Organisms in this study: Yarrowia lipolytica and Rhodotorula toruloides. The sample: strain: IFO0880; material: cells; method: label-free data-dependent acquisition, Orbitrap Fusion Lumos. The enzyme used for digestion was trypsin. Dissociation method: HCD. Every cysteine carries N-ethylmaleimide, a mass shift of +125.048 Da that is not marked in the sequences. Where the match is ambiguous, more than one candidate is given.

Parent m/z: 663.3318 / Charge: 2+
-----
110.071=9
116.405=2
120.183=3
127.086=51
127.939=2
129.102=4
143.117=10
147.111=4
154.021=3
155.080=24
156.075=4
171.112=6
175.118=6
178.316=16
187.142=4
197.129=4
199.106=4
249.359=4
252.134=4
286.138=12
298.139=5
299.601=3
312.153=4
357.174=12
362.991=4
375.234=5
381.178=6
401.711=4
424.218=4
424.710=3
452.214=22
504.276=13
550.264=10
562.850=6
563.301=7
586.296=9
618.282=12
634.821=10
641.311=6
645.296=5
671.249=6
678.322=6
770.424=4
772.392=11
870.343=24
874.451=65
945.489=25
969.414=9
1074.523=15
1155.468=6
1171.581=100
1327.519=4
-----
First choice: GPPEAPVDSELSK
Confidence: 0.99
Modified residues: none
Formula: C57H92N14O22
Explained intensity: 63%
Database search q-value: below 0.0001
Measured neutral mass: 1324.649 Da
Order not shown by the fragments: P6-V7, S9-S12
Assigned peaks:
1171.581 → y11
874.451 → y8
127.086 → a2
945.489 → y9
155.080 → b2
452.214 → b5
1074.523 → y10
634.821 → y12^2
586.296 → y11^2
563.301 → y5
381.178 → b4
641.311 → int PVDSEL
678.322 → y6
298.139 → int PEA
424.218 → a5
147.111 → y1
252.134 → b3
129.102 → y1-18
312.153 → int PVD
197.129 → int PV